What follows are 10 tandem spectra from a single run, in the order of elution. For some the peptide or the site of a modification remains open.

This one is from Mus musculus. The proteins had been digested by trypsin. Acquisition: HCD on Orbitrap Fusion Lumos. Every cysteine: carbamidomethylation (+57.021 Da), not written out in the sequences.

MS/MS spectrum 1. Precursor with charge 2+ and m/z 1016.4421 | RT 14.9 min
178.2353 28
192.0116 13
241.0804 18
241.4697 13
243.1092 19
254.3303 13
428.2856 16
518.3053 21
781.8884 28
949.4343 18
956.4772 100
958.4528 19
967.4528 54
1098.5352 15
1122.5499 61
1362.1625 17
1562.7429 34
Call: GGQEPAGAGSPS[+79.9663]PPEDRNTK
ID confidence: 90%
Precursor mass error: +0.1 ppm
Share of listed intensity explained: 65%
Bonds covered: 3 of 19
Source protein: Protocadherin 1 (Pcdh1, F7BJK1)
Position in protein: 1001-1020
Stretches of unproven order: G1-Q3, E4-S12, P13-D16, R17-K20
Assignments:
178.2353 28 unassigned
192.0116 13 unassigned
241.0804 18 unassigned
241.4697 13 unassigned
243.1092 19 b3
254.3303 13 unassigned
428.2856 16 unassigned
518.3053 21 y4
781.8884 28 y16-H3PO4^2
949.4343 18 unassigned
956.4772 100 y8
958.4528 19 unassigned
967.4528 54 p-H3PO4^2
1098.5352 15 unassigned
1122.5499 61 y10-H3PO4
1362.1625 17 unassigned
1562.7429 34 y16-H3PO4

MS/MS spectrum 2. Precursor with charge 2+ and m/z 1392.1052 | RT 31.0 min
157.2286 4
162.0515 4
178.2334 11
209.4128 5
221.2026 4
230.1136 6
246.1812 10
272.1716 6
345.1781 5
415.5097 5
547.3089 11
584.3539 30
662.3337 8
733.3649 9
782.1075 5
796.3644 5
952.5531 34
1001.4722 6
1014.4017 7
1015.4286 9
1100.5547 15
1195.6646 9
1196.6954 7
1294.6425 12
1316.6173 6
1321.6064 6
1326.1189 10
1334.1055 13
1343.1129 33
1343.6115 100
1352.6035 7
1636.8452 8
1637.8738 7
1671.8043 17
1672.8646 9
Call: TQNSCMEES[+79.9663]PTAGDKDGPTLPSKPR
ID confidence: 55%
Other candidates: TQNS[+79.9663]CMEESPTAGDKDGPTLPSKPR (25%); none of these (20%)
Assignments, taking the likeliest candidate:
157.2286 4 unassigned
162.0515 4 unassigned
178.2334 11 unassigned
209.4128 5 unassigned
221.2026 4 unassigned
230.1136 6 b2
246.1812 10 unassigned
272.1716 6 y2
345.1781 5 unassigned
415.5097 5 unassigned
547.3089 11 unassigned
584.3539 30 y5
662.3337 8 unassigned
733.3649 9 unassigned
782.1075 5 unassigned
796.3644 5 unassigned
952.5531 34 y9
1001.4722 6 unassigned
1014.4017 7 unassigned
1015.4286 9 unassigned
1100.5547 15 unassigned
1195.6646 9 y11
1196.6954 7 unassigned
1294.6425 12 unassigned
1316.6173 6 unassigned
1321.6064 6 unassigned
1326.1189 10 unassigned
1334.1055 13 unassigned
1343.1129 33 p-H3PO4^2
1343.6115 100 p-H3PO4^2 13C
1352.6035 7 unassigned
1636.8452 8 y16
1637.8738 7 unassigned
1671.8043 17 unassigned
1672.8646 9 unassigned

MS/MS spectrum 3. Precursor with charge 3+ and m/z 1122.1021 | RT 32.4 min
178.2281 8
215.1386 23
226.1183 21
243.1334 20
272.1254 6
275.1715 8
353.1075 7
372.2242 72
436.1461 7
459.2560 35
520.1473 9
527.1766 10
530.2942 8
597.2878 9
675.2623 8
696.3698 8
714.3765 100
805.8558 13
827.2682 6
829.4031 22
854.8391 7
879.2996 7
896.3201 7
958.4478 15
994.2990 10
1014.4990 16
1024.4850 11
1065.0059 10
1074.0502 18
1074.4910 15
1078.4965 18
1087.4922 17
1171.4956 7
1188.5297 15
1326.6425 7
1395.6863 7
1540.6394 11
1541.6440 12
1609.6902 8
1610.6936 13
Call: ELVGDTGS[+79.9663]QEGDNEQPS[+79.9663]GSETEEDPSASPQK
ID confidence: 25%
Other candidates: ELVGDTGS[+79.9663]QEGDNEQPSGS[+79.9663]ETEEDPSASPQK (25%); ELVGDTGSQEGDNEQPS[+79.9663]GS[+79.9663]ETEEDPSASPQK (15%); ELVGDT[+79.9663]GSQEGDNEQPS[+79.9663]GSETEEDPSASPQK (10%); none of these (25%)
Assignments, taking the likeliest candidate:
178.2281 8 unassigned
215.1386 23 a2
226.1183 21 int QP
243.1334 20 b2
272.1254 6 int VGD
275.1715 8 y2
353.1075 7 unassigned
372.2242 72 y3
436.1461 7 unassigned
459.2560 35 y4
520.1473 9 unassigned
527.1766 10 unassigned
530.2942 8 y5
597.2878 9 b6-H2O
675.2623 8 unassigned
696.3698 8 y7-H2O
714.3765 100 y7
805.8558 13 unassigned
827.2682 6 unassigned
829.4031 22 y8
854.8391 7 y16-NH3^2
879.2996 7 unassigned
896.3201 7 unassigned
958.4478 15 y9
994.2990 10 unassigned
1014.4990 16 unassigned
1024.4850 11 unassigned
1065.0059 10 unassigned
1074.0502 18 unassigned
1074.4910 15 unassigned
1078.4965 18 unassigned
1087.4922 17 y10
1171.4956 7 unassigned
1188.5297 15 y11
1326.6425 7 unassigned
1395.6863 7 unassigned
1540.6394 11 unassigned
1541.6440 12 b15-H3PO4
1609.6902 8 unassigned
1610.6936 13 unassigned

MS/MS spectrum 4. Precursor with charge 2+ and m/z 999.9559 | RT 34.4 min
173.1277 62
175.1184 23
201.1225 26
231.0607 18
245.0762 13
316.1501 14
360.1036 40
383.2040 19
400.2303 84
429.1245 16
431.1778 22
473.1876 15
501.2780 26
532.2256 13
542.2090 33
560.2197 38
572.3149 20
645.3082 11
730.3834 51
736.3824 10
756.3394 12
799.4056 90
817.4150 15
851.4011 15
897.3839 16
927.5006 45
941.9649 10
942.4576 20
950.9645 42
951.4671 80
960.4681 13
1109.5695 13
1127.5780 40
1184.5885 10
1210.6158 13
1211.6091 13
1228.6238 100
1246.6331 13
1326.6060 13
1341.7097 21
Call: SIDDEITEAKS[+79.9663]GTATPQR
ID confidence: 95%
Precursor mass error: +1.5 ppm
Share of listed intensity explained: 85%
Bonds covered: 11 of 17
Source protein: 5'-AMP-activated protein kinase catalytic subunit alpha-1 (Prkaa1, Q5EG47)
Position in protein: 476-493
Stretches of unproven order: S1-I2, T7-K10, G12-T13, P16-Q17
Assignments:
173.1277 62 a2
175.1184 23 y1
201.1225 26 b2
231.0607 18 int DD
245.0762 13 int DE
316.1501 14 b3
360.1036 40 int DDE
383.2040 19 y3-NH3
400.2303 84 y3
429.1245 16 unassigned
431.1778 22 b4
473.1876 15 int IDDE
501.2780 26 y4
532.2256 13 a5
542.2090 33 b5-H2O
560.2197 38 b5
572.3149 20 y5
645.3082 11 unassigned
730.3834 51 y7
736.3824 10 unassigned
756.3394 12 b7-H2O
799.4056 90 y8-H3PO4
817.4150 15 unassigned
851.4011 15 unassigned
897.3839 16 y8
927.5006 45 y9-H3PO4
941.9649 10 unassigned
942.4576 20 unassigned
950.9645 42 p-H3PO4^2
951.4671 80 p-H3PO4^2 13C
960.4681 13 unassigned
1109.5695 13 unassigned
1127.5780 40 y11-H3PO4
1184.5885 10 unassigned
1210.6158 13 unassigned
1211.6091 13 unassigned
1228.6238 100 y12-H3PO4
1246.6331 13 unassigned
1326.6060 13 y12
1341.7097 21 y13-H3PO4

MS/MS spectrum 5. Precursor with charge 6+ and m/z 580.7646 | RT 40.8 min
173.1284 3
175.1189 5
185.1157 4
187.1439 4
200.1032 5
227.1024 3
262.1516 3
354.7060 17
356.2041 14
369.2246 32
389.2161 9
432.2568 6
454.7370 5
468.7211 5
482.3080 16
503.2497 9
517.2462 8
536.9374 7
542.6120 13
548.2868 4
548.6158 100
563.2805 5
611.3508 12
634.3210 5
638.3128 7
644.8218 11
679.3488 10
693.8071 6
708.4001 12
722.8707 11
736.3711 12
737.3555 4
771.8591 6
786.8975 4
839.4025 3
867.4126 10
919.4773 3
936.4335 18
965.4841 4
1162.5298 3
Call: APHWTSASLTEAAAHPHS[+79.9663]PEM[+15.9949]KDQGGAGEGLSR
ID confidence: 35%
Other candidates: APHWTS[+79.9663]ASLTEAAAHPHSPEM[+15.9949]KDQGGAGEGLSR (5%); APHWTSAS[+79.9663]LTEAAAHPHSPEM[+15.9949]KDQGGAGEGLSR (5%); none of these (55%)
Assignments, taking the likeliest candidate:
173.1284 3 unassigned
175.1189 5 y1
185.1157 4 unassigned
187.1439 4 unassigned
200.1032 5 unassigned
227.1024 3 unassigned
262.1516 3 y2
354.7060 17 unassigned
356.2041 14 unassigned
369.2246 32 unassigned
389.2161 9 unassigned
432.2568 6 y4
454.7370 5 unassigned
468.7211 5 unassigned
482.3080 16 unassigned
503.2497 9 unassigned
517.2462 8 unassigned
536.9374 7 unassigned
542.6120 13 unassigned
548.2868 4 unassigned
548.6158 100 unassigned
563.2805 5 unassigned
611.3508 12 unassigned
634.3210 5 unassigned
638.3128 7 unassigned
644.8218 11 unassigned
679.3488 10 unassigned
693.8071 6 unassigned
708.4001 12 unassigned
722.8707 11 unassigned
736.3711 12 unassigned
737.3555 4 unassigned
771.8591 6 unassigned
786.8975 4 unassigned
839.4025 3 unassigned
867.4126 10 unassigned
919.4773 3 unassigned
936.4335 18 unassigned
965.4841 4 unassigned
1162.5298 3 unassigned

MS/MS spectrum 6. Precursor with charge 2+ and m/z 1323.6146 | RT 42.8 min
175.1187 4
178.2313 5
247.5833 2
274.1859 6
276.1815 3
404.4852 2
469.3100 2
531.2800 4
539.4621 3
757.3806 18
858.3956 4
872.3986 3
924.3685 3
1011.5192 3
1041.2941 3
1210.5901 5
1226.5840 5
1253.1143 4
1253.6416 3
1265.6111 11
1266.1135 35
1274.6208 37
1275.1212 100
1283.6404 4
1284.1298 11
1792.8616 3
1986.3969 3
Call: ETSPTRGEPVPAWEGKS[+79.9663]PEQEVR
ID confidence: 90%
Precursor mass error: +0.9 ppm
Share of listed intensity explained: 62%
Bonds covered: 6 of 22
Source protein: Microtubule-associated protein 1A (Map1a, Q9QYR6)
Position in protein: 1632-1654
Stretches of unproven order: E1-E8, P9-K16, P18-E19, Q20-E21
Assignments:
175.1187 4 y1
178.2313 5 unassigned
247.5833 2 unassigned
274.1859 6 y2
276.1815 3 unassigned
404.4852 2 unassigned
469.3100 2 unassigned
531.2800 4 y4
539.4621 3 unassigned
757.3806 18 y6
858.3956 4 b8
872.3986 3 unassigned
924.3685 3 y7
1011.5192 3 y9-H3PO4
1041.2941 3 unassigned
1210.5901 5 unassigned
1226.5840 5 unassigned
1253.1143 4 unassigned
1253.6416 3 unassigned
1265.6111 11 unassigned
1266.1135 35 unassigned
1274.6208 37 p-H3PO4^2
1275.1212 100 p-H3PO4^2 13C
1283.6404 4 unassigned
1284.1298 11 unassigned
1792.8616 3 unassigned
1986.3969 3 unassigned

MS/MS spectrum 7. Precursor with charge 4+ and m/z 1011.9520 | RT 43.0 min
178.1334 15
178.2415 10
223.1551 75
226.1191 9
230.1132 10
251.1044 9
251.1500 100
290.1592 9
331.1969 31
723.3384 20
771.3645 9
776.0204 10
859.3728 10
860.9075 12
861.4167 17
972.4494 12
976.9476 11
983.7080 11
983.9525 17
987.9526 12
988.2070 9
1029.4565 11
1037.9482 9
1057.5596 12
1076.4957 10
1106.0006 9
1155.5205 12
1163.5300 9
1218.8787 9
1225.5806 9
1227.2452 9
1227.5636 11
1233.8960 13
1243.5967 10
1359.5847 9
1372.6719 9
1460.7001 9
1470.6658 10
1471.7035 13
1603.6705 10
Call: HLTQQDTRPAEQSLDMDDKDYSEADGLSERTT[+79.9663]PSK
ID confidence: 35%
Other candidates: HLTQQDTRPAEQSLDMDDKDYSEADGLS[+79.9663]ERTTPSK (15%); HLTQQDTRPAEQSLDMDDKDYSEADGLSERT[+79.9663]TPSK (10%); none of these (40%)
Assignments, taking the likeliest candidate:
178.1334 15 unassigned
178.2415 10 unassigned
223.1551 75 a2
226.1191 9 unassigned
230.1132 10 int TQ
251.1044 9 int YS
251.1500 100 b2
290.1592 9 unassigned
331.1969 31 y3
723.3384 20 b6
771.3645 9 unassigned
776.0204 10 unassigned
859.3728 10 unassigned
860.9075 12 b15^2
861.4167 17 b15^2 13C
972.4494 12 unassigned
976.9476 11 unassigned
983.7080 11 unassigned
983.9525 17 b17^2
987.9526 12 unassigned
988.2070 9 unassigned
1029.4565 11 unassigned
1037.9482 9 unassigned
1057.5596 12 y10-H3PO4
1076.4957 10 unassigned
1106.0006 9 unassigned
1155.5205 12 y10
1163.5300 9 unassigned
1218.8787 9 unassigned
1225.5806 9 unassigned
1227.2452 9 unassigned
1227.5636 11 unassigned
1233.8960 13 unassigned
1243.5967 10 unassigned
1359.5847 9 unassigned
1372.6719 9 y13-H3PO4
1460.7001 9 unassigned
1470.6658 10 y13
1471.7035 13 unassigned
1603.6705 10 unassigned

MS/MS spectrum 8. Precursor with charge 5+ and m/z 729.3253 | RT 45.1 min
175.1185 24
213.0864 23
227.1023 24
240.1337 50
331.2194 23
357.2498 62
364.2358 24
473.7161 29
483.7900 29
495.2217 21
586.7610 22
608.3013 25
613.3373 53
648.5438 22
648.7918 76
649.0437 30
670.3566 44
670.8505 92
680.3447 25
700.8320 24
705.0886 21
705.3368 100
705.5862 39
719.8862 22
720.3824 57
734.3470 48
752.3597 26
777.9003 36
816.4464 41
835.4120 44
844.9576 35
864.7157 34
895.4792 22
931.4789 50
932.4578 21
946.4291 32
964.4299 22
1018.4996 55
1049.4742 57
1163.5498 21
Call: EKEDLHPDPEVQS[+79.9663]AKDETFGEYSDSDEKPLK
ID confidence: 30%
Other candidates: EKEDLHPDPEVQSAKDET[+79.9663]FGEYSDSDEKPLK (20%); EKEDLHPDPEVQSAKDETFGEY[+79.9663]SDSDEKPLK (5%); none of these (45%)
Assignments, taking the likeliest candidate:
175.1185 24 unassigned
213.0864 23 unassigned
227.1023 24 unassigned
240.1337 50 b2-H2O
331.2194 23 unassigned
357.2498 62 y3
364.2358 24 unassigned
473.7161 29 b8-H2O^2
483.7900 29 unassigned
495.2217 21 int EDLH
586.7610 22 b10-H2O^2
608.3013 25 unassigned
613.3373 53 unassigned
648.5438 22 unassigned
648.7918 76 unassigned
649.0437 30 unassigned
670.3566 44 unassigned
670.8505 92 unassigned
680.3447 25 unassigned
700.8320 24 b12-NH3^2
705.0886 21 unassigned
705.3368 100 unassigned
705.5862 39 unassigned
719.8862 22 unassigned
720.3824 57 unassigned
734.3470 48 b6-H2O
752.3597 26 b6
777.9003 36 unassigned
816.4464 41 y7
835.4120 44 unassigned
844.9576 35 unassigned
864.7157 34 unassigned
895.4792 22 unassigned
931.4789 50 y8
932.4578 21 unassigned
946.4291 32 b8-H2O
964.4299 22 b8
1018.4996 55 y9
1049.4742 57 unassigned
1163.5498 21 y10-H2O

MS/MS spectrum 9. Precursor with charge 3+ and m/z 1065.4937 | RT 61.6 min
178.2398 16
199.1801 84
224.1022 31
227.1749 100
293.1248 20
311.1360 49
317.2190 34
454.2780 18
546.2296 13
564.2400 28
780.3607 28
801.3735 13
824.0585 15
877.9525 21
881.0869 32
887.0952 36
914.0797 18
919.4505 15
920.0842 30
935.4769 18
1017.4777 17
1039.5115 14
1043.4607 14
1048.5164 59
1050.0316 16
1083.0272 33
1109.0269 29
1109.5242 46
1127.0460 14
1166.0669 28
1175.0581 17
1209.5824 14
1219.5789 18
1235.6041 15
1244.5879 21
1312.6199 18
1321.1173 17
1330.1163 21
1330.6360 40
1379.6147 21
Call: LLLPGSS[+79.9663]PSS[+79.9663]PEDEVKDREGEVTASHGLK
ID confidence: 65%
Other candidates: LLLPGS[+79.9663]SPSS[+79.9663]PEDEVKDREGEVTASHGLK (15%); none of these (20%)
Source protein: Protein furry homolog (Fry, E9Q8I9)
Position in protein: 1374-1402
Assignments, taking the likeliest candidate:
178.2398 16 unassigned
199.1801 84 a2
224.1022 31 unassigned
227.1749 100 b2
293.1248 20 unassigned
311.1360 49 unassigned
317.2190 34 y3
454.2780 18 y4
546.2296 13 unassigned
564.2400 28 unassigned
780.3607 28 unassigned
801.3735 13 unassigned
824.0585 15 unassigned
877.9525 21 y16^2
881.0869 32 unassigned
887.0952 36 unassigned
914.0797 18 unassigned
919.4505 15 unassigned
920.0842 30 unassigned
935.4769 18 y17^2
1017.4777 17 unassigned
1039.5115 14 y19-H2O^2
1043.4607 14 unassigned
1048.5164 59 y19^2
1050.0316 16 unassigned
1083.0272 33 y20-H3PO4^2
1109.0269 29 unassigned
1109.5242 46 unassigned
1127.0460 14 unassigned
1166.0669 28 unassigned
1175.0581 17 y22-H3PO4^2
1209.5824 14 unassigned
1219.5789 18 unassigned
1235.6041 15 unassigned
1244.5879 21 unassigned
1312.6199 18 unassigned
1321.1173 17 unassigned
1330.1163 21 unassigned
1330.6360 40 unassigned
1379.6147 21 unassigned

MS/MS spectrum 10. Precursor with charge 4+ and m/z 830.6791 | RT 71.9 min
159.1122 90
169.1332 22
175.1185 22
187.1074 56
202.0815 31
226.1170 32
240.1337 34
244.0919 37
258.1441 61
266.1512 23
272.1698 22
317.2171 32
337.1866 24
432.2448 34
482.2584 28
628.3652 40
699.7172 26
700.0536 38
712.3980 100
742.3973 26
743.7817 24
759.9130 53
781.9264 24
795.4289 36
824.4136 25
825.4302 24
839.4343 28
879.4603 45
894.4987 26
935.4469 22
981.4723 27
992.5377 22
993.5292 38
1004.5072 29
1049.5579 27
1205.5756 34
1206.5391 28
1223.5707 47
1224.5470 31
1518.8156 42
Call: NSSAITS[+79.9663]PKGSLPPAALEPQTTVIHNPVDGIK
ID confidence: 45%
Other candidates: NSS[+79.9663]AITSPKGSLPPAALEPQTTVIHNPVDGIK (20%); NSSAITSPKGS[+79.9663]LPPAALEPQTTVIHNPVDGIK (10%); NSSAIT[+79.9663]SPKGSLPPAALEPQTTVIHNPVDGIK (10%)
Source protein: Calcium/calmodulin-dependent protein kinase type II subunit beta (Camk2b, P28652)
Position in protein: 361-392
Assignments, taking the likeliest candidate:
159.1122 90 y3^2
169.1332 22 unassigned
175.1185 22 unassigned
187.1074 56 unassigned
202.0815 31 b2
226.1170 32 unassigned
240.1337 34 int PAA
244.0919 37 unassigned
258.1441 61 int GSL
266.1512 23 int PPA
272.1698 22 unassigned
317.2171 32 y3
337.1866 24 int PPAA
432.2448 34 y4
482.2584 28 int PAALE
628.3652 40 y6
699.7172 26 y20^3
700.0536 38 y20^3 13C
712.3980 100 unassigned
742.3973 26 y7
743.7817 24 unassigned
759.9130 53 y14^2
781.9264 24 unassigned
795.4289 36 unassigned
824.4136 25 unassigned
825.4302 24 unassigned
839.4343 28 unassigned
879.4603 45 y8
894.4987 26 unassigned
935.4469 22 unassigned
981.4723 27 unassigned
992.5377 22 y9
993.5292 38 unassigned
1004.5072 29 unassigned
1049.5579 27 unassigned
1205.5756 34 b12-H2O
1206.5391 28 b12-NH3
1223.5707 47 b12
1224.5470 31 unassigned
1518.8156 42 y14